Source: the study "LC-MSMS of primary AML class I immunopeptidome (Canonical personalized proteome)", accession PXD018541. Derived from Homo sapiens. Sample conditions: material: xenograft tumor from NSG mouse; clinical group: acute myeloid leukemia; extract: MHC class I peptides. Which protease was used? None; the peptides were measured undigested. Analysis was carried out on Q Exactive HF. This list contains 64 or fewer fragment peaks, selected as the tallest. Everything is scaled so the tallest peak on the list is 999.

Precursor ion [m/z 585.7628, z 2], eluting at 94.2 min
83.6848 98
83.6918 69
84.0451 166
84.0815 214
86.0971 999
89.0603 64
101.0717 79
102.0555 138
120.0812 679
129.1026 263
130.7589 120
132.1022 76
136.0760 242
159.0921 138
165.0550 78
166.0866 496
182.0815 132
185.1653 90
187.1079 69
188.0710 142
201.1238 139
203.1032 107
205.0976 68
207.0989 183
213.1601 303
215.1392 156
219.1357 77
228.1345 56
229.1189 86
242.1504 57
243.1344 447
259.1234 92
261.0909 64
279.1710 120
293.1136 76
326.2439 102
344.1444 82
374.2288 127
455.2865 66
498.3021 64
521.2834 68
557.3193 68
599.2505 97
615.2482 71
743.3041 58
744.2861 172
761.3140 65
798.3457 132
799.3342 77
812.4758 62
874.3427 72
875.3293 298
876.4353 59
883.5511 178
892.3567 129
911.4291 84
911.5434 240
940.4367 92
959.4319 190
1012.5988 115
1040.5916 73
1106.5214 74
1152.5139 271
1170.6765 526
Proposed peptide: QEDKMEMLF (90%)
Mods: none | Error: +1.2 ppm | Share of listed intensity explained: 37% | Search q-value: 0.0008 | From protein: Protein transport protein Sec24C (SEC24C, P53992) | Position in protein: 1054-1062 | Protein's organism: Homo sapiens | Precursor neutral mass: 1169.511 Da | Order not fixed by the main ion series: Q1-E6
Peak identities: 86.0971: immonium L/I, 120.0812: immonium F, 166.0866: y1, 875.3293: b7-NH3, 84.0815: immonium K-NH3, 744.2861: b6-NH3, 84.0451: immonium E-H2O, 102.0555: immonium E, 892.3567: b7, 279.1710: y2, 101.0717: a1, 874.3427: b7-H2O, 615.2482: b5-NH3, 761.3140: b6, 743.3041: b6-H2O